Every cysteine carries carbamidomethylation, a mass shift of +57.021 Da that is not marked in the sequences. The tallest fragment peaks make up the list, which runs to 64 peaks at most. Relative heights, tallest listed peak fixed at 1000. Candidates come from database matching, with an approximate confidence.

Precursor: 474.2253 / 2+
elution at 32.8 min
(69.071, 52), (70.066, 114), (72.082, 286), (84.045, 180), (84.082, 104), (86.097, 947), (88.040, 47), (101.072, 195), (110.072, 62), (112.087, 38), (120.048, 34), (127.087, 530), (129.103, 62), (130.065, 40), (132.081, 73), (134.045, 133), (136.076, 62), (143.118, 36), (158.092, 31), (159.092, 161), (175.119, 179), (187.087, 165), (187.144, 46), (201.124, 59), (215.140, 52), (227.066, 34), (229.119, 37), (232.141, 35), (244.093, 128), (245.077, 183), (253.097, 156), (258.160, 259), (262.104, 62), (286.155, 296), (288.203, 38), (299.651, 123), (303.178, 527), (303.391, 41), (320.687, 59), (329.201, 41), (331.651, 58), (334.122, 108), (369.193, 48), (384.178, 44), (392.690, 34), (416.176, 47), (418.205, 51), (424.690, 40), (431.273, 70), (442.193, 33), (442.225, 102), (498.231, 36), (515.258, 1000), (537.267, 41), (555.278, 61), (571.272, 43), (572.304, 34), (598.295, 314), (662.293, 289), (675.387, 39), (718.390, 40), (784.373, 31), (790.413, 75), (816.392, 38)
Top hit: VWM(ox)PDAGR (prob. 99%)
Modifications: oxidation on M3
Theoretical neutral mass: 946.4331 Da
Explained intensity: 52%
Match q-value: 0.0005
Residues whose order the peaks leave open: none
Ion assignments: 175.12 [y1], 232.14 [y2], 303.18 [y3], 418.21 [y4], 515.26 [y5], 662.29 [y6], 331.65 [y6^2], 424.69 [y7^2], 286.16 [b2], 158.09 [y1-NH3], 498.23 [y5-NH3], 598.30 [y6-CH4SO], 299.65 [y6-CH4SO^2], 784.37 [y7-CH4SO], 392.69 [y7-CH4SO^2], 416.18 [y7-NH3^2], 369.19 [b3-CH4SO], 258.16 [a2], 442.23 [prec-CH4SO^2], 244.09 [int. DAG], 334.12 [int. WM(ox)], 70.07 [imm. P], 72.08 [imm. V], 88.04 [imm. D], 112.09 [imm. R-NH3], 159.09 [imm. W]

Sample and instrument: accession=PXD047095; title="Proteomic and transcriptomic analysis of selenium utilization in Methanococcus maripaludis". The sample was obtained from Methanococcus maripaludis. Conditions of this sample: strain: JJ (DSM 2067); genome: CP026606; material: cells; medium: McSe medium. The protein sample was treated with trypsin for digestion. Mass spectrometer Q Exactive, fragmentation HCD.